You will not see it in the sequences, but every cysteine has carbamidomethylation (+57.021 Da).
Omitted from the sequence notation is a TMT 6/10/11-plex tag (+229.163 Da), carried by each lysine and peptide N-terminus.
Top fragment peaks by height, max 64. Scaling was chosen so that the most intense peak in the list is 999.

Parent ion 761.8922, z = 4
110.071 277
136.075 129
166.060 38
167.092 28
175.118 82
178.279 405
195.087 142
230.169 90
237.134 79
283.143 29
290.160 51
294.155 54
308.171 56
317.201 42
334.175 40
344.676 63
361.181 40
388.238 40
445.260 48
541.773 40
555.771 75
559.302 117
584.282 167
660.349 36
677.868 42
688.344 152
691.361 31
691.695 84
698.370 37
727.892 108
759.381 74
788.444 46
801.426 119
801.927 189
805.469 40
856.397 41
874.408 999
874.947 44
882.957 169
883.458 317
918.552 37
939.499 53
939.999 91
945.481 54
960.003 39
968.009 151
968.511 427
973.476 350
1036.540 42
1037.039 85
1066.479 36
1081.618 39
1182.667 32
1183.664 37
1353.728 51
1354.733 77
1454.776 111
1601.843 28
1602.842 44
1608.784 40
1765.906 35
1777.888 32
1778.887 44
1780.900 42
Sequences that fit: {"SAGNEADVHGIYFTGNTYLSKGER": 0.99}
Elemental formula: C128[13C]8H208N34[15N]2O43
Backbone bonds with an ion: 20 of 23
Neutral mass: 3043.540 Da
Residues the ladder does not order: G15-N16, S20-K21, G22-E23
Annotation: b7 874.41, b8 973.48, y13++ isotope 883.46, H immonium 110.07, y12++ isotope 801.93, y13++ 882.96, b10++ 584.28, b5 688.34, y15++ 968.01, internal-HG 195.09, Y immonium 136.08, y12++ 801.43, b4 559.30, y11 1454.78, y11++ 727.89, y14++ isotope 940.00, whole tag 230.17, y16++ isotope 1037.04, y1 175.12, internal-VH 237.13, y10 isotope 1354.73, b9++ 555.77, b6 759.38, internal-HGI 308.17, internal-VHG 294.16, a8 945.48, y14++ 939.50, y10 1353.73, b3 445.26, y5-NH3 788.44, y12 isotope 1602.84, y16++ 1036.54, b1 317.20, b7-H2O 856.40, b2 388.24, internal-GIY 334.18, y3 361.18, y5 805.47, y7 1081.62, y8 isotope 1183.66, y6 918.55, a5 660.35, y8 1182.67, y16+++ 691.36, y12 1601.84, internal-HG-CO 167.09

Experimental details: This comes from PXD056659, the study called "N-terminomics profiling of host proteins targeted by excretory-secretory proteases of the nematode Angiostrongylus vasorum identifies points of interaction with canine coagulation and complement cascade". Species listed for the study: Canis lupus familiaris and Angiostrongylus vasorum. Recorded for this sample: material: plasma (citrate); health: healthy; tmt channels: Angiostrongylus vasorum ESP-treated and PBS control, 5 dogs each; extract: post-polymer N-terminal peptides (TAILS). The protease used was trypsin. The spectra come from Orbitrap Fusion Lumos, and fragmentation was by HCD.